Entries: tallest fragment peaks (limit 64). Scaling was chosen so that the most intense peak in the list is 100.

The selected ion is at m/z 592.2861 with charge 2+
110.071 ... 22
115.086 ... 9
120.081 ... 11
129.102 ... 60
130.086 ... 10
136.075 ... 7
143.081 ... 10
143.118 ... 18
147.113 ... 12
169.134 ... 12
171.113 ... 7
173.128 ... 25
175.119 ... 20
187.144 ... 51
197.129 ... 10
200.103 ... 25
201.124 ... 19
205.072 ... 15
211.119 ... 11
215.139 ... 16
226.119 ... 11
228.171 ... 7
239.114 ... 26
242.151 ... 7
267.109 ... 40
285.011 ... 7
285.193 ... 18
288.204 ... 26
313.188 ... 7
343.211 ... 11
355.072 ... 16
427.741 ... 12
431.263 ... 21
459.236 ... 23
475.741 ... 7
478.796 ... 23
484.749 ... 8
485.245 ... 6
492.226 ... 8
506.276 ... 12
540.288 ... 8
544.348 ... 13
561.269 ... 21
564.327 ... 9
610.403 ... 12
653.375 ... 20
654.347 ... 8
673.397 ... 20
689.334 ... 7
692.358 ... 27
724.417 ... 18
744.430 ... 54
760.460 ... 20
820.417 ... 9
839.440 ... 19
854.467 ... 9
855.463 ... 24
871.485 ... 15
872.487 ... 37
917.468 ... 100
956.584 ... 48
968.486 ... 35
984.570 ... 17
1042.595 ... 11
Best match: [+27.9949]-THPQWYPAR - 0.65; else T[+27.9949]HPQWYPAR - 0.15
Taxon: Homo sapiens | Measured neutral mass: 1182.558 Da
Marked peaks (top candidate):
917.468 y7
267.109 b2
692.358 y5
239.114 a2
459.236 y7^2
110.071 H immonium
175.119 y1
506.276 y4
343.211 y3
820.417 y6
492.226 b4
136.075 Y immonium

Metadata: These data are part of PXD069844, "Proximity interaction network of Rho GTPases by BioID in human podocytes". Sample: Homo sapiens. Sample details: material: immortalized podocytes, streptavidin pulldown; treatment: BioID bait Cdc42; genotype: wild type. Proteins were digested with trypsin. Instrument: Orbitrap Fusion.